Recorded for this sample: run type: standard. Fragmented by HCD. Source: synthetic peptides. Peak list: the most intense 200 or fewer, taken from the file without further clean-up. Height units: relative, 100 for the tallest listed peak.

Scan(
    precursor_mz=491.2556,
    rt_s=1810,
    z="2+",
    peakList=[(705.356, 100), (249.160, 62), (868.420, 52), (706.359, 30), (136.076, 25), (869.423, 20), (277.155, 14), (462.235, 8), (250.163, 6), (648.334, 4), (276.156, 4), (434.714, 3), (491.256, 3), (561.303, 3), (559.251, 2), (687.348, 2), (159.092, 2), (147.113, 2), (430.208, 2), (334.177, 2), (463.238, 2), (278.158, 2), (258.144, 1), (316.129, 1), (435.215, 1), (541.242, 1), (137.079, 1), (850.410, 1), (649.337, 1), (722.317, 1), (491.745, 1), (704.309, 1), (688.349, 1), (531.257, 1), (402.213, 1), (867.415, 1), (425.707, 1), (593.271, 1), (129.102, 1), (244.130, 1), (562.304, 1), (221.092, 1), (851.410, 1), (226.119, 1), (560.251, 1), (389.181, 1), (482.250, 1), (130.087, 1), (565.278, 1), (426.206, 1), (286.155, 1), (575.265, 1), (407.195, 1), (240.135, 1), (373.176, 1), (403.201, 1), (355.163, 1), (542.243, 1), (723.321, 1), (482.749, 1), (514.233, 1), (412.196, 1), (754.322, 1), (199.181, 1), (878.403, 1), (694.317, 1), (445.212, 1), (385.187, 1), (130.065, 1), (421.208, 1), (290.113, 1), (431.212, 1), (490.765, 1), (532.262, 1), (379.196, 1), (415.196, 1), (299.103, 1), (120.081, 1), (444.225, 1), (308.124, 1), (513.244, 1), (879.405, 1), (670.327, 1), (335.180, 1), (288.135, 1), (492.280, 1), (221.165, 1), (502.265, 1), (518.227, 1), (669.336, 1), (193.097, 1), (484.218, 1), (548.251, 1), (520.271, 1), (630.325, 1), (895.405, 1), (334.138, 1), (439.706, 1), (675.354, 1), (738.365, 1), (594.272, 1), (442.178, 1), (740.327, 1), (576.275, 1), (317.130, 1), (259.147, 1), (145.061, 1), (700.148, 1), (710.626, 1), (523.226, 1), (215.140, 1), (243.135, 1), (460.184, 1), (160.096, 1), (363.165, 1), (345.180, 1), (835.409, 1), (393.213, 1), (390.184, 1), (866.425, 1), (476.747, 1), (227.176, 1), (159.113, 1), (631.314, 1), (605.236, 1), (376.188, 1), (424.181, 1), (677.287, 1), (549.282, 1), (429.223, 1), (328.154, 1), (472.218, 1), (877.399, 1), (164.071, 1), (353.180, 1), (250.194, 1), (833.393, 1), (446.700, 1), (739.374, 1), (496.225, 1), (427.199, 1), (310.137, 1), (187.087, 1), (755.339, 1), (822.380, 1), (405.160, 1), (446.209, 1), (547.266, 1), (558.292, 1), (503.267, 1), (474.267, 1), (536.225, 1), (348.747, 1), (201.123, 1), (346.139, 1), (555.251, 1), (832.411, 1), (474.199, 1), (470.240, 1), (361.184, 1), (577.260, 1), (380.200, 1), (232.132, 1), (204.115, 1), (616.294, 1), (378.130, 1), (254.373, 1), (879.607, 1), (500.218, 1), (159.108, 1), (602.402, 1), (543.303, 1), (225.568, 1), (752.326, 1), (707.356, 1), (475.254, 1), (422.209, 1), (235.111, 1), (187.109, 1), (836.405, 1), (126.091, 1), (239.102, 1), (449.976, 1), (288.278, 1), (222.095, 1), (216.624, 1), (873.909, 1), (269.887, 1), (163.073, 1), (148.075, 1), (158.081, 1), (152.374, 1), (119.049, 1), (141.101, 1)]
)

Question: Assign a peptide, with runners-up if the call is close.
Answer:
1. IYGSVWEK (0.99)

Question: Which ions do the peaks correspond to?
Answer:
y1	147.113
y2	276.156
y3	462.235
y4	561.303
y5	648.334
y6	705.356
y6++	353.180
y7	868.420
y7++	434.714
b2	277.155
b3	334.177
b4	421.208
b5	520.271
y1-H2O	129.102
y1-NH3	130.087
y2-H2O	258.144
y3-H2O	444.225
y3-NH3	445.212
y5-H2O	630.325
y5-NH3	631.314
y6-H2O	687.348
y7-H2O	850.410
y7-H2O++	425.707
b4-H2O	403.201
b5-H2O	502.265
a2	249.160
a4	393.213
a5	492.280
precursor-H2O++	482.250
precursor++	491.256
internal GS	145.061
internal SV-CO	159.113
internal SV	187.109
internal YG-CO	193.097
internal YG	221.092
internal GSV-H2O	226.119
internal GSV	244.130
internal VW	286.155
internal WE-CO	288.135
internal YGS-H2O	290.113
internal YGS	308.124
internal WE	316.129
internal YGSV	407.195
internal VWE	415.196
internal GSVW	430.208
immonium Y	136.076
immonium W	159.092
immonium Y iso1	137.079
immonium W iso1	160.096
internal YG iso1	222.095
a2 iso1	250.163
y2-H2O iso1	259.147
b2 iso1	278.158
internal WE iso1	317.130
b3 iso1	335.180
b4 iso1	422.209
y7-H2O++ iso1	426.206
internal GSVW iso1	431.212
y7++ iso1	435.215
y3 iso1	463.238
precursor-H2O++ iso1	482.749
b5-H2O iso1	503.267
y4 iso1	562.304
y5 iso1	649.337
y6-H2O iso1	688.349
y6 iso1	706.359
y6 iso2	707.356
y7-H2O iso1	851.410
y7 iso1	869.423

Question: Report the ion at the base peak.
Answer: That's y6 at m/z 705.356, in other words the last 6 residues (GSVWEK), charge 1+.

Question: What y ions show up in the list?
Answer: y1, y2, y3, y4, y5, y6 and y7.

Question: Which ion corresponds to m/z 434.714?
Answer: The peak at m/z 434.714 belongs to y7++, i.e. the last 7 residues (YGSVWEK), charge 2+.